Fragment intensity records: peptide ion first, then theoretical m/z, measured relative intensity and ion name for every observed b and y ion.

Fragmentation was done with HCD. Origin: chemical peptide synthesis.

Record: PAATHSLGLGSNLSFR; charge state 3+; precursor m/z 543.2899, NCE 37
175.1190   100 = y(1)
780.3999   90 = y(7)
283.1401   83 = b(6)++
950.5054   65 = y(9)
169.0972   61 = b(2)
239.6241   53 = b(5)++
409.2194   36 = y(3)
368.1928   34 = b(8)++
636.3464   33 = y(5)
893.4839   30 = y(8)
240.1343   29 = b(3)
478.2408   25 = b(5)
723.3784   25 = y(6)
1063.5895   24 = y(10)
1150.6215   22 = y(11)
522.3035   22 = y(4)
322.1874   20 = y(2)

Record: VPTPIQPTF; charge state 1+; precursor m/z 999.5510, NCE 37
267.1339   100 = y(2)
298.1761   88 = b(3)
364.1867   81 = y(3)
197.1284   79 = b(2)
508.3130   31 = b(5)
395.2289   29 = b(4)
636.3715   21 = b(6)
166.0863   16 = y(1)
702.3821   13 = y(6)
492.2453   9 = y(4)

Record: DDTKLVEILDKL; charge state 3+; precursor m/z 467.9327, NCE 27
488.3079   100 = y(4)
801.3989   62 = b(7)
375.2238   61 = y(3)
601.3920   49 = y(5)
573.2878   37 = b(5)
672.3563   31 = b(6)
260.1969   30 = y(2)
586.3685   26 = y(10)++
730.4345   23 = y(6)
231.0612   21 = b(2)
301.1996   17 = y(5)++
244.6576   14 = y(4)++
460.2038   11 = b(4)
914.4829   10 = b(8)
132.1019   10 = y(1)
942.5870   8 = y(8)
829.5029   7 = y(7)
643.8820   7 = y(11)++
401.2031   6 = b(7)++
332.1089   5 = b(3)
535.8446   4 = y(9)++

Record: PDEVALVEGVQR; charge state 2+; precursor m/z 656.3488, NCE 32
871.4996   100 = y(8)
342.1296   74 = b(3)
175.1190   69 = y(1)
800.4625   68 = y(7)
213.0870   55 = b(2)
687.3784   54 = y(6)
459.2674   51 = y(4)
588.3100   45 = y(5)
441.1980   42 = b(4)
512.2351   23 = b(5)
853.4302   23 = b(8)
970.5680   22 = y(9)
1214.6376   17 = y(11)

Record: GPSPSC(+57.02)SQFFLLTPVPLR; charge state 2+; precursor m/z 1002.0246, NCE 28
881.4714   100 = y(15)++
581.3770   78 = y(5)
682.4246   72 = y(6)
385.2558   48 = y(3)
795.5087   37 = y(7)
1055.6611   30 = y(9)
908.5928   28 = y(8)
1202.7296   25 = y(10)
1577.8508   20 = y(13)
1417.8202   15 = y(12)
1321.6245   15 = b(12)
175.1190   13 = y(1)
948.3880   13 = b(9)
242.1135   12 = b(3)
1208.5405   12 = b(11)
1330.7882   11 = y(11)
789.4291   11 = y(13)++
155.0815   8 = b(2)
801.3196   8 = b(8)

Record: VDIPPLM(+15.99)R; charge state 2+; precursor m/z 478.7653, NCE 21
315.1756   100 = y(5)++
629.3439   88 = y(5)
371.7177   24 = y(6)++
328.1867   17 = b(3)
532.2912   13 = y(4)
215.1026   12 = b(2)
742.4280   7 = y(6)
857.4550   4 = y(7)
425.2395   2 = b(4)
175.1190   1 = y(1)
322.1544   1 = y(2)
782.4117   1 = b(7)
266.6492   1 = y(4)++
435.2384   1 = y(3)
429.2311   1 = y(7)++